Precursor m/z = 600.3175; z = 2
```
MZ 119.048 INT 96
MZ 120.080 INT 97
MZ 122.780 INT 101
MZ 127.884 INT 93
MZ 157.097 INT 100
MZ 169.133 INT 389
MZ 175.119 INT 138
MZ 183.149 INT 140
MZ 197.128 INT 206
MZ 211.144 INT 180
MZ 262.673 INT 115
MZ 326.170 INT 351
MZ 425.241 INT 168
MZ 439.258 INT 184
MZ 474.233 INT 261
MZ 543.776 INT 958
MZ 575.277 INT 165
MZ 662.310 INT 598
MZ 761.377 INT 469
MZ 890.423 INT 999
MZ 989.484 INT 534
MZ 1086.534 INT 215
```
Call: IPVEVSTPSDR (prob. 0.99)
Elemental formula: C51H86N14O19
Calculated monoisotopic mass: 1198.6194 Da
Bonds covered: 8 of 10
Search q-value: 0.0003
Source protein: Ferredoxin C 2, chloroplastic (FDC2, Q9C7Y4)
Residues: 41-51
Residues the ladder does not order: P8-D10
Matched peaks: 890.42 y8, 543.78 y10²⁺, 662.31 y6, 989.48 y9, 761.38 y7, 169.13 internal PV-CO, 326.17 internal PVE, 474.23 y4, 1086.53 y10, 197.13 internal PV, 439.26 b4, 211.14 b2, 425.24 internal PVEV, 575.28 y5, 183.15 a2, 175.12 y1

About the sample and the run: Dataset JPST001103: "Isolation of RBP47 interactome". Source organism: Arabidopsis thaliana. Sample details: material: leaf; extract: anti-GFP immunoprecipitate, on-bead tryptic digest. For digestion, trypsin was used. The instrument in this experiment was LTQ Orbitrap.